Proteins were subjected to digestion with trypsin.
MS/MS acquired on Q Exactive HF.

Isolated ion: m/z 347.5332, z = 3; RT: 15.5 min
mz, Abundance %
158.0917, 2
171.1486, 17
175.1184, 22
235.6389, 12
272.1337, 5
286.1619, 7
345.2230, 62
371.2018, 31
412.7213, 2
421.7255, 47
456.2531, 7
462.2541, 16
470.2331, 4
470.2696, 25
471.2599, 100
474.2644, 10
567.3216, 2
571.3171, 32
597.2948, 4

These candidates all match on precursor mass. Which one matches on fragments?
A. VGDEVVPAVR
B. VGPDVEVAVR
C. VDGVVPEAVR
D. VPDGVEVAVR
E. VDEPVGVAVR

Candidate C, VDGVVPEAVR. b and y ions that find a matching peak: 3 for A, 4 for B, 6 for C, 4 for D and 4 for E.

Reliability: 0.90
Ions assigned: 158.09 = y1-NH3; 175.12 = y1; 286.16 = y5++; 345.22 = y3; 456.25 = y4-H2O; 462.25 = y9-H2O++; 471.26 = y9++; 474.26 = y4; 571.32 = y5